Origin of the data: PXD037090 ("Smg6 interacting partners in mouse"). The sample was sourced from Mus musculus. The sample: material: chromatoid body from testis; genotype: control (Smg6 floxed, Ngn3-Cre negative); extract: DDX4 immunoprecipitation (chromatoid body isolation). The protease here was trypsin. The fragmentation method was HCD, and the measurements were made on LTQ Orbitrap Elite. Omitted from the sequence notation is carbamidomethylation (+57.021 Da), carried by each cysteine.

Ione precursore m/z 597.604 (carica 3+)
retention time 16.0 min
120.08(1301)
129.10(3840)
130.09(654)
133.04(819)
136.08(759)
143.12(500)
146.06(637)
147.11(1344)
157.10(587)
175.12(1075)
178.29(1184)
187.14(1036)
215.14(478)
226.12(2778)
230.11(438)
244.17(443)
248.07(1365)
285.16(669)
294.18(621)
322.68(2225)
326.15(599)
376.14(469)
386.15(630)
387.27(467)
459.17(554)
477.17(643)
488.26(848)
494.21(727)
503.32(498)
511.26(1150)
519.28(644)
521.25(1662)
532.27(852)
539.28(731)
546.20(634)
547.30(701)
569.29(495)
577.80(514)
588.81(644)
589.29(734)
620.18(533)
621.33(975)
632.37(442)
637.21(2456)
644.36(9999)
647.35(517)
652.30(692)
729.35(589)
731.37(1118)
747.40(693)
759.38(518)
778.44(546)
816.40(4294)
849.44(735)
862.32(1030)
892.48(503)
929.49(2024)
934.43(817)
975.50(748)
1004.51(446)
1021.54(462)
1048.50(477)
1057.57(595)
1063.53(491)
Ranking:
1. SCTQCPQIGDPCIVR (99%)
Modifications: only the fixed ones | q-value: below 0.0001 | Protein: Tudor domain-containing protein 6 (Tdrd6, P61407) | Position in protein: 1566-1580 | Protein's organism: Mus musculus | Neutral mass: 1789.790 Da
Peak identities: y5 (644.36), y7 (816.40), internal PQ (226.12), b5 (637.21), y5++ (322.68), y8 (929.49), b2 (248.07), y1 (175.12), b7 (862.32), C(cam) immonium (133.04), y4 (547.30), b4 (477.17), internal QCP (386.15), b4-H2O (459.17), b5-NH3 (620.18), y6 (759.38), y10++ (577.80), y10-NH3++ (569.29), y3 (387.27), internal TQ (230.11)